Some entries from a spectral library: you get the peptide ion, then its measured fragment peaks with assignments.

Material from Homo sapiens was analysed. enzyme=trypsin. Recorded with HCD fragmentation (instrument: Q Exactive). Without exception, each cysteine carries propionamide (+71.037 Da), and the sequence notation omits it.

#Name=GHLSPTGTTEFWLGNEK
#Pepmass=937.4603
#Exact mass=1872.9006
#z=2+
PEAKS
	129.102:7 <y1-H2O>
	130.065:11
	130.086:4 <y1-NH3>
	132.081:4
	136.076:5
	147.113:5 <y1>
	150.066:3
	159.092:38 <immonium W>
	167.093:16 <a2>
	175.119:6
	178.061:16
	195.088:100 <b2>
	201.124:4 <internal LS>
	254.162:5
	258.143:3 <y2-H2O>
	258.161:3
	262.151:3
	276.156:3 <y2>
	280.177:3 <a3>
	290.161:9 <b3-H2O>
	308.172:50 <b3>
	350.184:3
	360.168:5
	366.178:5
	369.152:3
	373.171:2 <y3-NH3>
	377.193:9 <b4-H2O>
	390.198:4 <y3>
	395.204:26 <b4>
	447.221:16 <y4>
	560.305:12 <y5>
	734.342:3
	746.384:12 <y6>
	803.366:4
	893.454:7 <y7>
	919.943:3
	920.428:6
	981.467:3 <b10>
	1022.494:4 <y8>
	1033.494:5
	1090.517:3
	1104.521:3
	1123.544:4 <y9>
	1128.529:3 <b11>
	1146.547:3
	1154.543:2
	1212.557:5
	1224.592:3 <y10>
	1239.578:3
	1262.087:3
	1281.617:6 <y11>
	1283.602:3
	1297.629:3
	1314.629:3
	1315.615:2
	1382.662:4 <y12>
	1427.698:3 <b13>
	1461.711:3 <y13-H2O>
	1462.698:4 <y13-NH3>
	1479.715:28 <y13>
	1548.741:2 <y14-H2O>
	1566.749:20 <y14>
	1679.825:6 <y15>
	1680.826:7 <y15 13C>
Certainty: 99%

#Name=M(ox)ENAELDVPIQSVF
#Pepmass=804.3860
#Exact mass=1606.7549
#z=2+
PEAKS
	120.081:100 <immonium F>
	129.102:36
	130.086:20
	136.076:71
	147.113:32
	157.133:12
	159.092:36
	159.113:39
	166.086:16 <y1>
	171.113:10
	171.149:11
	173.128:15
	175.119:22
	181.061:10
	183.149:39
	185.165:19
	187.108:30
	197.129:10
	198.087:27
	199.180:55
	201.123:20
	211.144:29
	213.160:11
	216.098:16
	227.175:27
	228.135:10
	229.118:13
	240.097:11
	242.150:11
	243.109:12
	244.165:65
	245.075:16
	258.108:12
	258.145:23
	270.146:10
	276.158:12
	277.085:18 <b2>
	288.203:34
	297.156:13 <internal QSV-H2O>
	315.166:11 <internal QSV>
	339.202:63 <internal PIQ>
	342.202:18
	358.160:12 <internal ELD>
	391.128:16 <b3>
	408.225:41
	413.212:11
	426.237:21 <internal PIQS>
	431.155:13
	462.167:18 <b4>
	507.294:19
	591.205:19 <b5>
	690.382:14 <y6>
	704.287:11 <b6>
	737.369:17
	752.301:12
	801.447:14
	808.400:20
	819.316:34 <b7>
	854.387:10 <b8-CH4SO>
	900.371:10 <b8-H2O>
	901.367:19 <b8-NH3>
	918.386:37 <b8>
	948.511:19
	980.500:11
Certainty: 99%